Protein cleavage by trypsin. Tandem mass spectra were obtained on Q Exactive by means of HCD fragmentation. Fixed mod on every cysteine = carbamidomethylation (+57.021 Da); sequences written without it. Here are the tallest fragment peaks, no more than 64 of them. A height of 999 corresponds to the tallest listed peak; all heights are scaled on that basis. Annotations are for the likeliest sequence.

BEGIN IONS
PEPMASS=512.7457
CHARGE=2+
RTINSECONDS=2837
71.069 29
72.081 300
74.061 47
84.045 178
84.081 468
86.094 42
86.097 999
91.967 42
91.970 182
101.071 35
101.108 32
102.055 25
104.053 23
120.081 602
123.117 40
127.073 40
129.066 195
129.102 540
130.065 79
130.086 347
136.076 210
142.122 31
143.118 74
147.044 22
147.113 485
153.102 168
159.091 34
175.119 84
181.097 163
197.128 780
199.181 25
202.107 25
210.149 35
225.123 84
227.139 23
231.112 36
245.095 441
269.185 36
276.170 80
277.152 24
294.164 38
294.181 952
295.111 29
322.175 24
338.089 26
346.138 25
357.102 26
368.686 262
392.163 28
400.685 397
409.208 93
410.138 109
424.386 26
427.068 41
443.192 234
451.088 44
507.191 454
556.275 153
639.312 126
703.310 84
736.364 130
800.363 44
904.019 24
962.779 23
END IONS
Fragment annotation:
- 147.113: y1
- 294.181: y2
- 409.208: y3
- 556.275: y4
- 703.310: y5
- 800.363: y6
- 400.685: y6^2+
- 225.123: b2
- 322.175: b3
- 129.102: y1-H2O
- 130.086: y1-NH3
- 276.170: y2-H2O
- 277.152: y2-NH3
- 639.312: y5-CH4SO
- 736.364: y6-CH4SO
- 368.686: y6-CH4SO^2+
- 84.045: a1
- 197.128: a2
- 245.095: int. PM(+15.99)
- 295.111: int. M(+15.99)F
- 392.163: int. PM(+15.99)F
- 410.138: int. M(+15.99)FD
- 507.191: int. PM(+15.99)FD
- 84.081: imm(K-NH3)
- 86.097: imm(L/I)
- 101.071: imm(Q)
- 101.108: imm(K)
- 104.053: imm(M)
- 120.081: imm(F)
Top candidate: (-17.03)-QIPM(+15.99)FDFK
Confidence: 99%
Molecular formula: C49H69N9O13S; Mass error: +3.2 ppm; Explained intensity: 76%; Measured neutral mass: 1023.477 Da